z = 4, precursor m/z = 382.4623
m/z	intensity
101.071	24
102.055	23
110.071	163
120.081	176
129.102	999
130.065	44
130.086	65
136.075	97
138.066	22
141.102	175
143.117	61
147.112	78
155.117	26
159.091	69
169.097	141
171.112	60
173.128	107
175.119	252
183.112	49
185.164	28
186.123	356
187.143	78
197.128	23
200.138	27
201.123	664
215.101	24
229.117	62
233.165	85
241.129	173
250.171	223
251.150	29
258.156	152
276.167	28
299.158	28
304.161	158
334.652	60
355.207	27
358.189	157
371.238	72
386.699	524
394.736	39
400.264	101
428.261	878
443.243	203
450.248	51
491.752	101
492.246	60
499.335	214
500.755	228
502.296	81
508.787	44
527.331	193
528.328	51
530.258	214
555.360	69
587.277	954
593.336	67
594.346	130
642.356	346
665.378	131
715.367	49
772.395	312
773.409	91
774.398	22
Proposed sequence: TRLGVDIGKGPEER
Estimated confidence: high, 99%
Alternative assignments: none
PTMs: none; Mass error: -0.8 ppm; Bond coverage: 11 of 13; Taxon: Homo sapiens
Annotation: 102.055 E immonium, 143.117 int(LG-CO), 171.112 int(LG), 175.119 y1, 186.123 b3^2, 201.123 int(DI-CO), 215.101 int(VD), 229.117 int(DI), 241.129 b2-NH3, 258.156 b2, 304.161 y2, 358.189 y6^2, 371.238 b3, 386.699 y7^2, 400.264 a4, 428.261 b4, 443.243 y8^2, 491.752 y9-H2O^2, 492.246 y9-NH3^2, 499.335 a5, 500.755 y9^2, 527.331 b5, 530.258 y4, 587.277 y5, 642.356 b6, 715.367 y6, 772.395 y7

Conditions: The sample originates from Homo sapiens. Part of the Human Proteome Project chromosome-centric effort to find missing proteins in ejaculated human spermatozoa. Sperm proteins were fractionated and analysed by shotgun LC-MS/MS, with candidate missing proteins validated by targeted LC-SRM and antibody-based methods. Sample details: material: ejaculated spermatozoa. Enzymatic digestion was performed using trypsin. Fragmentation used: HCD.